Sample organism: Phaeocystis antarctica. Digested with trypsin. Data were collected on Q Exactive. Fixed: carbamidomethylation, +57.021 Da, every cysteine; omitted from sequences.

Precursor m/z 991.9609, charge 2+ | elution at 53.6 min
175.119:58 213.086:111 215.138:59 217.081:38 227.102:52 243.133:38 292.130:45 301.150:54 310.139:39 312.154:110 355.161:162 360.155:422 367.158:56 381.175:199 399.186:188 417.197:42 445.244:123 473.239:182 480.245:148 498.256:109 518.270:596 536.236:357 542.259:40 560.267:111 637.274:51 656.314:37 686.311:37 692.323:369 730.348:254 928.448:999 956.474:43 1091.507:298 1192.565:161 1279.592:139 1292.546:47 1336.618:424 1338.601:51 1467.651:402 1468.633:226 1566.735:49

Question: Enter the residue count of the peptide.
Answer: It contains 19 residues.

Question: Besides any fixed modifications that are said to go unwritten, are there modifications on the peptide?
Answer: Negative.

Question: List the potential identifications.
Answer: ESLSVMGSTYPTPDGSAQR
Probability: 0.99

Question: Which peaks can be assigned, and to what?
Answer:
y9	928.448
y5	518.270
y13	1336.618
y14	1467.651
y10	1091.507
y7	730.348
b4-H2O	399.186
y11	1192.565
y12	1279.592
internal PD	213.086
b3-H2O	312.154
b5-H2O	498.256
y1	175.119
y15	1566.735
b4	417.197
b2	217.081
b7-H2O	686.311

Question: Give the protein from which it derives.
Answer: NAD(P)-binding domain-containing protein (PANT1444_LOCUS4143, A0A7S0E5F8), residues 309 to 327.

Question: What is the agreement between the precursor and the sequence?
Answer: The calculated m/z comes out at 991.9598, for an error of +1.1 ppm.

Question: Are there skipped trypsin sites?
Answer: No, none.

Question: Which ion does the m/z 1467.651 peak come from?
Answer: The peak at m/z 1467.651 comes from y14, that is, the last 14 residues (MGSTYPTPDGSAQR), charge 1+.